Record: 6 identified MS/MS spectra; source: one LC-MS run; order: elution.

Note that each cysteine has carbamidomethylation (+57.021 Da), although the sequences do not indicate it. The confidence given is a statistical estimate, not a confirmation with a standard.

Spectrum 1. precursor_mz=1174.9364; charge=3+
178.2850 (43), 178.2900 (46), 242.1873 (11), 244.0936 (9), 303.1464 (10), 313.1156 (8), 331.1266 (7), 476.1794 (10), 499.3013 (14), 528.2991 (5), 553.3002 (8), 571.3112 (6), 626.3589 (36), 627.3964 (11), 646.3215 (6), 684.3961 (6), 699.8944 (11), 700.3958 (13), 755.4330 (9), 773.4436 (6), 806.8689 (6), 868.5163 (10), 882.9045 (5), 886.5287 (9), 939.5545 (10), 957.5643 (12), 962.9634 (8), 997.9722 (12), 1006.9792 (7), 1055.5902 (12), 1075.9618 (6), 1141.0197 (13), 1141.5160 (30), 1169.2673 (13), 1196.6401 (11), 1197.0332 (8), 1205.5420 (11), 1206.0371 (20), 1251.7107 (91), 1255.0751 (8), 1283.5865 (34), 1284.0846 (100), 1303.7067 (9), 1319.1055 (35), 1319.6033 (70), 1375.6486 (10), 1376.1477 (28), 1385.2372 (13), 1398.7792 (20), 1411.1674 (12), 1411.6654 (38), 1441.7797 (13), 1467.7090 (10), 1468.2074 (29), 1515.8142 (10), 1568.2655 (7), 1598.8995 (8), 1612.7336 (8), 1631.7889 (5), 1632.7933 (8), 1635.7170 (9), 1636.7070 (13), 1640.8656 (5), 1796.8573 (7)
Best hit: DQSYFLYTLSHEQIAQSLFPVGELEKPQVR (prob. 0.90)
Modifications: none; Calculated mass: 3521.7831 Da
Ion assignments:
178.2850 43 ?
178.2900 46 ?
242.1873 11 ?
244.0936 9 b2
303.1464 10 ?
313.1156 8 b3-H2O
331.1266 7 b3
476.1794 10 b4-H2O
499.3013 14 y4
528.2991 5 y9(2+)
553.3002 8 ?
571.3112 6 ?
626.3589 36 y11(2+)
627.3964 11 y5
646.3215 6 ?
684.3961 6 ?
699.8944 11 y12(2+)
700.3958 13 y12(2+) 13C
755.4330 9 ?
773.4436 6 ?
806.8689 6 b13(2+)
868.5163 10 ?
882.9045 5 ?
886.5287 9 ?
939.5545 10 ?
957.5643 12 ?
962.9634 8 b16(2+)
997.9722 12 b17-NH3(2+)
1006.9792 7 ?
1055.5902 12 y9
1075.9618 6 ?
1141.0197 13 ?
1141.5160 30 ?
1169.2673 13 parent-NH3(3+)
1196.6401 11 y21(2+)
1197.0332 8 ?
1205.5420 11 ?
1206.0371 20 ?
1251.7107 91 y11
1255.0751 8 ?
1283.5865 34 ?
1284.0846 100 ?
1303.7067 9 y23(2+)
1319.1055 35 ?
1319.6033 70 ?
1375.6486 10 ?
1376.1477 28 ?
1385.2372 13 y24(2+)
1398.7792 20 y12
1411.1674 12 ?
1411.6654 38 ?
1441.7797 13 y25(2+)
1467.7090 10 ?
1468.2074 29 ?
1515.8142 10 ?
1568.2655 7 ?
1598.8995 8 y14
1612.7336 8 b13
1631.7889 5 ?
1632.7933 8 ?
1635.7170 9 ?
1636.7070 13 ?
1640.8656 5 ?
1796.8573 7 b15

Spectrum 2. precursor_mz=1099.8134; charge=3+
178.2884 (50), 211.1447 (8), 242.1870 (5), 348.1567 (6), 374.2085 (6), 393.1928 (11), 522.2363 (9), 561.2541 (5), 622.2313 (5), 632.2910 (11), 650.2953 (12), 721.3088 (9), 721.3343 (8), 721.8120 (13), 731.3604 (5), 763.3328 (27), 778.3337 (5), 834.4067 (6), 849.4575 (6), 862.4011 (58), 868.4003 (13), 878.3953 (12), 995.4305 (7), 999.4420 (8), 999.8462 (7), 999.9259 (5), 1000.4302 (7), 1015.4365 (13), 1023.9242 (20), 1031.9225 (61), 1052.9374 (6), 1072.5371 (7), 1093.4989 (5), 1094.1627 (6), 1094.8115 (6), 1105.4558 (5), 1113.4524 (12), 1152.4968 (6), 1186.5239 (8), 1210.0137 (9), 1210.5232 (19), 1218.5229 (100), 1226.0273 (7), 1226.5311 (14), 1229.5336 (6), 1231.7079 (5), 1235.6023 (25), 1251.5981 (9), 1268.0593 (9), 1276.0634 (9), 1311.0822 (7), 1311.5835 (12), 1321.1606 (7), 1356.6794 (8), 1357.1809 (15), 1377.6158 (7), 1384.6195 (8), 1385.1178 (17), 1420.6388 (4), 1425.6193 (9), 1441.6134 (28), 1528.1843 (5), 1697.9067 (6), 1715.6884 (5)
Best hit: VGCMLAMVPLYPYSCNPDDVM[+15.9949]FAQESMR (prob. 0.99)
Modifications: oxidation on M21; Calculated mass: 3296.4143 Da
Ion assignments:
178.2884 50 ?
211.1447 8 internal PL
242.1870 5 ?
348.1567 6 internal PYS
374.2085 6 internal PLY
393.1928 11 y3
522.2363 9 y4
561.2541 5 b5
622.2313 5 internal PYSCN
632.2910 11 b6
650.2953 12 y5
721.3088 9 y12(2+)
721.3343 8 y6
721.8120 13 y12(2+) 13C
731.3604 5 ?
763.3328 27 b7
778.3337 5 y13(2+)
834.4067 6 a8
849.4575 6 ?
862.4011 58 b8
868.4003 13 y7
878.3953 12 ?
995.4305 7 ?
999.4420 8 ?
999.8462 7 ?
999.9259 5 y17-CH4SO(2+)
1000.4302 7 y17-CH4SO(2+) 13C
1015.4365 13 y8
1023.9242 20 ?
1031.9225 61 y17(2+)
1052.9374 6 ?
1072.5371 7 b10
1093.4989 5 ?
1094.1627 6 ?
1094.8115 6 ?
1105.4558 5 ?
1113.4524 12 y18(2+)
1152.4968 6 ?
1186.5239 8 y20-CH4SO(2+)
1210.0137 9 y20-NH3(2+)
1210.5232 19 y20-NH3(2+) 13C
1218.5229 100 y20(2+)
1226.0273 7 ?
1226.5311 14 ?
1229.5336 6 y10
1231.7079 5 ?
1235.6023 25 b11
1251.5981 9 ?
1268.0593 9 y21(2+)
1276.0634 9 ?
1311.0822 7 ?
1311.5835 12 ?
1321.1606 7 ?
1356.6794 8 ?
1357.1809 15 ?
1377.6158 7 y12-CH4SO
1384.6195 8 ?
1385.1178 17 ?
1420.6388 4 ?
1425.6193 9 ?
1441.6134 28 y12
1528.1843 5 ?
1697.9067 6 ?
1715.6884 5 y14

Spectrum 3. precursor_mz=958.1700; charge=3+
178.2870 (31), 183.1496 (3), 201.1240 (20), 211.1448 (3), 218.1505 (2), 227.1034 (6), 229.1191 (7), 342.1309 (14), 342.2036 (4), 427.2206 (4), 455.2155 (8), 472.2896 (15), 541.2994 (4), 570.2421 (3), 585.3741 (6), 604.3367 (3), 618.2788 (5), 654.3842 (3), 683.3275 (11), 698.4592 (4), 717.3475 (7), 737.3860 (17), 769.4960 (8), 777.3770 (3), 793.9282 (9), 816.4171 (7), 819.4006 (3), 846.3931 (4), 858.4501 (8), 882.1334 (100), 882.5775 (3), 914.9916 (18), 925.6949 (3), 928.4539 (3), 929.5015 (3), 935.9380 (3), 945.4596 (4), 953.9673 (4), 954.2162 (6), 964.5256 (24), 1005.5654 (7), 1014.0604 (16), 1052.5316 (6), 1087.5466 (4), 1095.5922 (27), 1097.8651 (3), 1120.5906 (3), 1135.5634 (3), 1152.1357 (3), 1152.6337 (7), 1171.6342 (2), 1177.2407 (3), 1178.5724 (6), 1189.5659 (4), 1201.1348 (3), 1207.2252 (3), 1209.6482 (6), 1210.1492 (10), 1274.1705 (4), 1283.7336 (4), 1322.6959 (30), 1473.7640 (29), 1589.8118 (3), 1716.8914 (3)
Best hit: DLPEDIYVVIEIPANADPIKYEIDK (prob. 0.99)
Modifications: none; Calculated mass: 2871.4794 Da
Ion assignments:
178.2870 31 ?
183.1496 3 internal LP-CO
201.1240 20 a2
211.1448 3 internal LP
218.1505 2 ?
227.1034 6 internal PE
229.1191 7 b2
342.1309 14 internal PED
342.2036 4 internal VIE
427.2206 4 a4
455.2155 8 b4
472.2896 15 ?
541.2994 4 ?
570.2421 3 b5
585.3741 6 ?
604.3367 3 ?
618.2788 5 internal PEDIY
654.3842 3 ?
683.3275 11 b6
698.4592 4 ?
717.3475 7 internal PEDIYV
737.3860 17 y13(2+)
769.4960 8 ?
777.3770 3 ?
793.9282 9 y14(2+)
816.4171 7 ?
819.4006 3 ?
846.3931 4 b7
858.4501 8 y15(2+)
882.1334 100 y23(3+)
882.5775 3 ?
914.9916 18 y16(2+)
925.6949 3 ?
928.4539 3 ?
929.5015 3 ?
935.9380 3 ?
945.4596 4 b8
953.9673 4 ?
954.2162 6 ?
964.5256 24 y17(2+)
1005.5654 7 y8
1014.0604 16 y18(2+)
1052.5316 6 ?
1087.5466 4 ?
1095.5922 27 y19(2+)
1097.8651 3 ?
1120.5906 3 y9
1135.5634 3 ?
1152.1357 3 y20(2+)
1152.6337 7 y20(2+) 13C
1171.6342 2 ?
1177.2407 3 ?
1178.5724 6 ?
1189.5659 4 ?
1201.1348 3 y21-NH3(2+)
1207.2252 3 ?
1209.6482 6 y21(2+)
1210.1492 10 y21(2+) 13C
1274.1705 4 y22(2+)
1283.7336 4 ?
1322.6959 30 y23(2+)
1473.7640 29 y13
1589.8118 3 ?
1716.8914 3 ?

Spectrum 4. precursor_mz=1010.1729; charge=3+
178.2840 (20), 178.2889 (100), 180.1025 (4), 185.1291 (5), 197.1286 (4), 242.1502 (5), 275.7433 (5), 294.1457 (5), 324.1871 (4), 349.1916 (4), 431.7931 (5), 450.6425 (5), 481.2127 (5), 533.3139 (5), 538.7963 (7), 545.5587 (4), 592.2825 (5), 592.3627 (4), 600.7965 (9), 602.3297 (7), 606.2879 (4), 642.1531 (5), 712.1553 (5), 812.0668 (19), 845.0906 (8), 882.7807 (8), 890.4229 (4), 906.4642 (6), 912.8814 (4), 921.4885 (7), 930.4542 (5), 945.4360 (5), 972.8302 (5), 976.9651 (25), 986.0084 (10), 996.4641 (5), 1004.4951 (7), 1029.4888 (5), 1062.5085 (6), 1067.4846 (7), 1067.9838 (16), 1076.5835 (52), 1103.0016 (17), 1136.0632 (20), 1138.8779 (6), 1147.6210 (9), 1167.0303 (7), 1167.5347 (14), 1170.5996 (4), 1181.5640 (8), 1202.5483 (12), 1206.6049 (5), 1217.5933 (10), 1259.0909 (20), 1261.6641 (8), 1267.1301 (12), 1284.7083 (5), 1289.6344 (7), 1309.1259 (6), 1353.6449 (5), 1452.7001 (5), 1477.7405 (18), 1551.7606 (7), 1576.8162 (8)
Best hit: QLNFVACGLQSAYVSENAPEAFVALMAK (prob. 0.85)
Modifications: only the fixed ones; Calculated mass: 3027.4834 Da
Ion assignments:
178.2840 20 ?
178.2889 100 ?
180.1025 4 ?
185.1291 5 ?
197.1286 4 ?
242.1502 5 b2
275.7433 5 ?
294.1457 5 ?
324.1871 4 ?
349.1916 4 y3
431.7931 5 ?
450.6425 5 ?
481.2127 5 ?
533.3139 5 y5
538.7963 7 y10(2+)
545.5587 4 ?
592.2825 5 ?
592.3627 4 ?
600.7965 9 ?
602.3297 7 b5
606.2879 4 ?
642.1531 5 ?
712.1553 5 ?
812.0668 19 ?
845.0906 8 ?
882.7807 8 ?
890.4229 4 b8
906.4642 6 ?
912.8814 4 ?
921.4885 7 ?
930.4542 5 ?
945.4360 5 ?
972.8302 5 ?
976.9651 25 ?
986.0084 10 ?
996.4641 5 ?
1004.4951 7 parent-NH3(3+)
1029.4888 5 ?
1062.5085 6 ?
1067.4846 7 ?
1067.9838 16 ?
1076.5835 52 y10
1103.0016 17 ?
1136.0632 20 ?
1138.8779 6 ?
1147.6210 9 y11
1167.0303 7 ?
1167.5347 14 ?
1170.5996 4 ?
1181.5640 8 ?
1202.5483 12 ?
1206.6049 5 ?
1217.5933 10 ?
1259.0909 20 ?
1261.6641 8 y12
1267.1301 12 ?
1284.7083 5 ?
1289.6344 7 b12
1309.1259 6 ?
1353.6449 5 ?
1452.7001 5 b13
1477.7405 18 y14
1551.7606 7 b14
1576.8162 8 y15

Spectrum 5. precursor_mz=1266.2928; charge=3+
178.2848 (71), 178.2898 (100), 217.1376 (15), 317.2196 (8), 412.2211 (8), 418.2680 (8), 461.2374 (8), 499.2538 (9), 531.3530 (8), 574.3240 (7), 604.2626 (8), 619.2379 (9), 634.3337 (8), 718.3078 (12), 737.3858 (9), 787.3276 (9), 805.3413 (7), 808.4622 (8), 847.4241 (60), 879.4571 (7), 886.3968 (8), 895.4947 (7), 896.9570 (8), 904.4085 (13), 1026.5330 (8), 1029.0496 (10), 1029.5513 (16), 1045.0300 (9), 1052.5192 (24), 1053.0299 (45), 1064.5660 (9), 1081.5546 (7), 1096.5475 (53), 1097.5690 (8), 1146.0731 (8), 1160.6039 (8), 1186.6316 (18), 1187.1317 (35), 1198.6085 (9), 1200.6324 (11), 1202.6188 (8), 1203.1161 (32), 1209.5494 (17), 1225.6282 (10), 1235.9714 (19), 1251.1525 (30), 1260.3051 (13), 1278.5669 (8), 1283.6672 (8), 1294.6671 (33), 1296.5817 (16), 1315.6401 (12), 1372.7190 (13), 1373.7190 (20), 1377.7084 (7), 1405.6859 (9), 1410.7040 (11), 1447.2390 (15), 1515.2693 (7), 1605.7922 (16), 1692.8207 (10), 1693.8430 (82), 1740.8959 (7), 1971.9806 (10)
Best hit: NPDEYVSVSAFSPIVSPSQVPWGQQAFAAYLAENK (prob. 0.99)
Modifications: none; Calculated mass: 3795.8421 Da
Ion assignments:
178.2848 71 ?
178.2898 100 ?
217.1376 15 ?
317.2196 8 ?
412.2211 8 internal PSQV
418.2680 8 ?
461.2374 8 y4
499.2538 9 ?
531.3530 8 ?
574.3240 7 y5
604.2626 8 internal PDEYV
619.2379 9 b5
634.3337 8 ?
718.3078 12 b6
737.3858 9 y6
787.3276 9 b7-H2O
805.3413 7 b7
808.4622 8 ?
847.4241 60 y15(2+)
879.4571 7 y8
886.3968 8 b8-H2O
895.4947 7 ?
896.9570 8 y16(2+)
904.4085 13 b8
1026.5330 8 y9
1029.0496 10 ?
1029.5513 16 ?
1045.0300 9 ?
1052.5192 24 ?
1053.0299 45 y19(2+)
1064.5660 9 ?
1081.5546 7 ?
1096.5475 53 y20(2+)
1097.5690 8 y10
1146.0731 8 y21(2+)
1160.6039 8 ?
1186.6316 18 ?
1187.1317 35 ?
1198.6085 9 ?
1200.6324 11 ?
1202.6188 8 y22(2+)
1203.1161 32 ?
1209.5494 17 b11
1225.6282 10 y11
1235.9714 19 ?
1251.1525 30 y23(2+)
1260.3051 13 ?
1278.5669 8 b12-H2O
1283.6672 8 ?
1294.6671 33 y24(2+)
1296.5817 16 b12
1315.6401 12 ?
1372.7190 13 ?
1373.7190 20 ?
1377.7084 7 ?
1405.6859 9 ?
1410.7040 11 y13
1447.2390 15 y27(2+)
1515.2693 7 ?
1605.7922 16 b15
1692.8207 10 b16
1693.8430 82 y15
1740.8959 7 ?
1971.9806 10 ?

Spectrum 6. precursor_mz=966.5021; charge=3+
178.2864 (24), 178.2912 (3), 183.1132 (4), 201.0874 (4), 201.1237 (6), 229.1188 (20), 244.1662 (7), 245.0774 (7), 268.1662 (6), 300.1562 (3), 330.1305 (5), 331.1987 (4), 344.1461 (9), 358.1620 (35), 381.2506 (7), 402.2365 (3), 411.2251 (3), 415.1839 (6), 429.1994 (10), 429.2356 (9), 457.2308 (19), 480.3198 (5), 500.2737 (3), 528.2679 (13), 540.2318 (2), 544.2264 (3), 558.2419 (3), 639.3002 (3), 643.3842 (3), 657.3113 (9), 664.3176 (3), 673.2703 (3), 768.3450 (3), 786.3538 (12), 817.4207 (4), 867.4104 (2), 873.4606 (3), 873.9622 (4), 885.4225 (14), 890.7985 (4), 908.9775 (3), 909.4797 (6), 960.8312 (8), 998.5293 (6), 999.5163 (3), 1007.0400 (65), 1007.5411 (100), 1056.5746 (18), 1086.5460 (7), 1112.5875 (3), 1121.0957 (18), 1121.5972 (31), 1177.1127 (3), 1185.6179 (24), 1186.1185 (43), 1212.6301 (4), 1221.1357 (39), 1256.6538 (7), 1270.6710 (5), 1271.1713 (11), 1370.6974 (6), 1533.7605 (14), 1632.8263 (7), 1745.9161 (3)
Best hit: LDEVAEEVPVALVYNGISHVVMMASPK (prob. 0.99)
Modifications: none; Calculated mass: 2896.4715 Da
Ion assignments:
178.2864 24 ?
178.2912 3 ?
183.1132 4 ?
201.0874 4 internal AE
201.1237 6 a2
229.1188 20 b2
244.1662 7 y2
245.0774 7 internal DE
268.1662 6 internal PVA
300.1562 3 internal EVA
330.1305 5 internal AEE
331.1987 4 y3
344.1461 9 internal DEV
358.1620 35 b3
381.2506 7 internal PVAL
402.2365 3 y4
411.2251 3 ?
415.1839 6 internal DEVA
429.1994 10 internal EVAE
429.2356 9 a4
457.2308 19 b4
480.3198 5 internal PVALV
500.2737 3 a5
528.2679 13 b5
540.2318 2 ?
544.2264 3 ?
558.2419 3 ?
639.3002 3 b6-H2O
643.3842 3 internal PVALVY
657.3113 9 b6
664.3176 3 y6
673.2703 3 ?
768.3450 3 b7-H2O
786.3538 12 b7
817.4207 4 ?
867.4104 2 b8-H2O
873.4606 3 y16(2+)
873.9622 4 y16(2+) 13C
885.4225 14 b8
890.7985 4 ?
908.9775 3 y17(2+)
909.4797 6 y17(2+) 13C
960.8312 8 parent-NH3(3+)
998.5293 6 y19-NH3(2+)
999.5163 3 y9
1007.0400 65 y19(2+)
1007.5411 100 y19(2+) 13C
1056.5746 18 y20(2+)
1086.5460 7 y10
1112.5875 3 y21-NH3(2+)
1121.0957 18 y21(2+)
1121.5972 31 y21(2+) 13C
1177.1127 3 y22-NH3(2+)
1185.6179 24 y22(2+)
1186.1185 43 y22(2+) 13C
1212.6301 4 y23-NH3(2+)
1221.1357 39 y23(2+)
1256.6538 7 y12
1270.6710 5 y24(2+)
1271.1713 11 y24(2+) 13C
1370.6974 6 y13
1533.7605 14 y14
1632.8263 7 y15
1745.9161 3 y16

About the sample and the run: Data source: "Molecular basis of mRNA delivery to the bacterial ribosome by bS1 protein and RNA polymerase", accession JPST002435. The analysed material came from Escherichia coli. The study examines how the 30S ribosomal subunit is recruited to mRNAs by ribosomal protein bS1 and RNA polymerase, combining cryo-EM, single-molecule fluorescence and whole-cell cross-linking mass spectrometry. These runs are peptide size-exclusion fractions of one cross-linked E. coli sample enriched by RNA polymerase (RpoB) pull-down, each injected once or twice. Conditions of this sample: fraction: peptide SEC fraction 6. enzyme=trypsin. For these measurements the instrument was Orbitrap Fusion Lumos and fragmentation was done by HCD.